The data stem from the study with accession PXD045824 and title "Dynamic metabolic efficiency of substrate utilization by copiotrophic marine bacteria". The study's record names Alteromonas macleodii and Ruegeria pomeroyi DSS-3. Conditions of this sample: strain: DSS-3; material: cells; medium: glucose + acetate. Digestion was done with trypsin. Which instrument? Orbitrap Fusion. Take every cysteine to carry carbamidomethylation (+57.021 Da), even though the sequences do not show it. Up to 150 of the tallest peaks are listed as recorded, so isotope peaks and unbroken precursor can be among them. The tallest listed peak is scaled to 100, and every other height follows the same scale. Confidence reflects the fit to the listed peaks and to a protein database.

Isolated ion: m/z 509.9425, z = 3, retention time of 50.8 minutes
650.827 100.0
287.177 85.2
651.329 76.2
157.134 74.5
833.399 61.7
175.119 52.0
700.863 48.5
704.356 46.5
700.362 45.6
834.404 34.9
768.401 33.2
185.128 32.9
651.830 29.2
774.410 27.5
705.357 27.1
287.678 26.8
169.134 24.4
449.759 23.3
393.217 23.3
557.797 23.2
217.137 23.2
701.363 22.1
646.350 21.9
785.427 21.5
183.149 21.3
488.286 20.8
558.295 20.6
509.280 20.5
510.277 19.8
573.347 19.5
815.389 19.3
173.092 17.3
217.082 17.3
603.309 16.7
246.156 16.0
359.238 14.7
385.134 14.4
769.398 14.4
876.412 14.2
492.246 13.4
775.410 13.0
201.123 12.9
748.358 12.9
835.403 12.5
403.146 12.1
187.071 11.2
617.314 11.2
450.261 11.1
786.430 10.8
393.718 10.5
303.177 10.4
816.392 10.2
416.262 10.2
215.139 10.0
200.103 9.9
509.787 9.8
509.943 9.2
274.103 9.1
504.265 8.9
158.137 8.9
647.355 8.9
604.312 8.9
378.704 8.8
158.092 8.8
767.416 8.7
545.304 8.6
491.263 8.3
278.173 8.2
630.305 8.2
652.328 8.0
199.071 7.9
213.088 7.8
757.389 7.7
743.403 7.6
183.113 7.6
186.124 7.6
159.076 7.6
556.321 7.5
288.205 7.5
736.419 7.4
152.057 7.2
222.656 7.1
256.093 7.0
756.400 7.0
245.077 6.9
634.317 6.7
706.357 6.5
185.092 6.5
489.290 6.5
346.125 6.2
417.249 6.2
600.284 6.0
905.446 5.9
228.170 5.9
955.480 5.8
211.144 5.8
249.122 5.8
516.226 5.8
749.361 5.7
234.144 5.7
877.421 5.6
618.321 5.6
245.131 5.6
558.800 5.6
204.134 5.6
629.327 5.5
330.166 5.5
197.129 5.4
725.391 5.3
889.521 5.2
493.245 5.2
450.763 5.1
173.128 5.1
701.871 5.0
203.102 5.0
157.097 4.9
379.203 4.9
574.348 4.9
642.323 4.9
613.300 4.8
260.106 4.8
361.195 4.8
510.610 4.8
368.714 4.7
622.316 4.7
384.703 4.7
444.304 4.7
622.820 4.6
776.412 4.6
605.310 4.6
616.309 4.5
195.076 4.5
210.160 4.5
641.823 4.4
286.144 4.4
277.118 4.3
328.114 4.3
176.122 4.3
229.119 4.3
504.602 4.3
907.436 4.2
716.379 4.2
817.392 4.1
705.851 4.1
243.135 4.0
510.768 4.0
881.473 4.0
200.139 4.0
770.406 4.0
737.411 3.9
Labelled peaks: 175.119 is y1 +R, 288.205 is y2 +L, 444.304 is y3 +R, 222.656 is y3(2+), 573.347 is y4 +E, 287.177 is y4(2+), 785.427 is y6 +PD, 393.217 is y6(2+), 449.759 is y7(2+) +I, 557.797 is y9(2+) +SE, 622.316 is y10(2+) +E, 650.827 is y11(2+) +G, 700.362 is y12(2+) +V, 228.170 is b2 +KV, 630.305 is b6, 955.480 is b9 +IPD, 158.092 is y1-NH3, 556.321 is y4-NH3, 278.173 is y4-H2O(2+), 767.416 is y6-H2O, 768.401 is y6-NH3, 384.703 is y6-NH3(2+), 641.823 is y11-H2O(2+), 210.160 is b2-H2O, 211.144 is b2-NH3, 504.265 is p-NH3(3+), 509.943 is p(3+), 256.093 is GES-H2O internal, 274.103 is GES internal, 328.114 is ESE-H2O internal, 330.166 is SEI internal, 346.125 is ESE internal, 403.146 is GESE internal, 176.122 is y1+i, 287.678 is y4(2+)+i, 393.718 is y6(2+)+i, 450.261 is y7(2+)+i, 450.763 is y7(2+)+2i, 504.602 is p-NH3(3+)+i, 558.295 is y9(2+)+i, 558.800 is y9(2+)+2i, 574.348 is y4+i, 622.820 is y10(2+)+i, 642.323 is y11-H2O(2+)+i, 651.329 is y11(2+)+i, 651.830 is y11(2+)+2i, 652.328 is y11(2+)+3i, 700.863 is y12(2+)+i, 701.363 is y12(2+)+2i, 769.398 is y6-NH3+i, 770.406 is y6-NH3+2i, 786.430 is y6+i
Peptide call: KVGESEIPDERLR, near certain
Elemental formula: C64H110N20O23
Monoisotopic mass: 1526.8053 Da
Intensity explained: 45%
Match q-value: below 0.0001
Protein match: site-specific DNA-methyltransferase (adenine-specific) (hsdM, Q5LPW6)
Residues: 136-148
Measured neutral mass: 1526.806 Da
Residues the ladder does not order: S5-E6, P8-D9
Probably mixed in: ALETDEIAR, charge 2, m/z 509.26; its peaks: 185.128 is b2, 246.156 is y2, 359.238 is y3, 488.286 is y4, 603.309 is y5, 704.356 is y6, 833.399 is y7